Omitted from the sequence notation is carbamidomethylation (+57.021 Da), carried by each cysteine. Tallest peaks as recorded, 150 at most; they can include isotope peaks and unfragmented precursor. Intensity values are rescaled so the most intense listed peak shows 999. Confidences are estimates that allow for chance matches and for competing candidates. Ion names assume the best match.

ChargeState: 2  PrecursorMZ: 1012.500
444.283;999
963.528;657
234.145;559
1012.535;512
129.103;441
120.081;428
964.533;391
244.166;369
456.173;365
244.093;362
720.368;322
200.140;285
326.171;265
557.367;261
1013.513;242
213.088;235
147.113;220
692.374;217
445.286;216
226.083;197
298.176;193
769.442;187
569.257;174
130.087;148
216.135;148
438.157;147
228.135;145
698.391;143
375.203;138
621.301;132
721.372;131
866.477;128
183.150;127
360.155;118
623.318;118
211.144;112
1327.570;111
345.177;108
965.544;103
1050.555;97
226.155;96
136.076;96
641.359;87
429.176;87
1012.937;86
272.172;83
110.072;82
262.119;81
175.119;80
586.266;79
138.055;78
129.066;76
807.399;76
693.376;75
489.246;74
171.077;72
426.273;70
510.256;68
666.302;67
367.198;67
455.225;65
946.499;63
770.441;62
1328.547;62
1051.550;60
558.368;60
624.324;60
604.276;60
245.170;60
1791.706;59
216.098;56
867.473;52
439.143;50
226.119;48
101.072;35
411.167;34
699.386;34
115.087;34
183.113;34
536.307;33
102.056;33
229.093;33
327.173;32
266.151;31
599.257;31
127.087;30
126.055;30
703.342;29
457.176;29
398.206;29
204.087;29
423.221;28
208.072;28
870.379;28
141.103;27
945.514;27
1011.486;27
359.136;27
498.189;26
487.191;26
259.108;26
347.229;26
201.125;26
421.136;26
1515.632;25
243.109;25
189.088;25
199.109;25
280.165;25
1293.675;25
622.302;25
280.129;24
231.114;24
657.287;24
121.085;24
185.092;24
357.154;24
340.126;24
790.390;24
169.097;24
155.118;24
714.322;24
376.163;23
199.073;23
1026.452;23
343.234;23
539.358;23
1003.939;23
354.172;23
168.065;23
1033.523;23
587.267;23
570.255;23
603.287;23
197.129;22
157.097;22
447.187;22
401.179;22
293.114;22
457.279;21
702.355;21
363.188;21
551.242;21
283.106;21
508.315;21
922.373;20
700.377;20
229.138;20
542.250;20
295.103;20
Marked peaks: {"147.11": "y_1+ +K", "244.17": "y_2+ +P", "343.23": "y_3+ +V", "457.28": "y_4+ +N", "641.36": "y_6+ +PS", "698.39": "y_7+ +G", "866.48": "y_9+ +PA", "963.53": "y_10+ +P", "1050.56": "y_11+ +S", "228.14": "b_2+ +NL", "375.20": "b_3+ +F", "489.25": "b_4+ +N", "604.28": "b_5+ +N[Deamidated]", "129.10": "y_1-H2O+", "130.09": "y_1-NH3+", "226.16": "y_2-H2O+", "945.51": "y_10-H2O+", "946.50": "y_10-NH3+", "1033.52": "y_11-NH3+", "702.36": "y_15-NH3++", "586.27": "b_5-H2O+", "714.32": "b_6-H2O+", "200.14": "a_2+", "226.12": "int. PAG", "243.11": "int. GNA", "266.15": "int. PPA", "398.21": "int. PSNV", "101.07": "immonium Q", "120.08": "immonium F", "121.09": "immonium F 13C", "229.14": "b_2+ 13C", "245.17": "y_2+ 13C", "587.27": "b_5-H2O+ 13C", "867.47": "y_9+ 13C", "964.53": "y_10+ 13C", "965.54": "y_10+ 13C2", "1051.55": "y_11+ 13C"}
Proposed sequence: NLFNN[Deamidated]QGNASPPAGPSNVPK
Chance of being right: 80%
Could also be: NLFNNQGN[Deamidated]ASPPAGPSNVPK, 5%
The peaks do not settle the modification site.
Source protein: FYN-binding protein 1 (FYB1, O15117)
Residues: 37-56
Neutral mass: 2022.985 Da

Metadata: Taxonomy: Homo sapiens. The sample: material: peripheral blood mononuclear cells; treatment: inflammatory stimulation plus dexamethasone; extract: nuclear proteins; method: Q Exactive LC-MS/MS. The peptides result from digestion with trypsin. Fragmentation was carried out by HCD.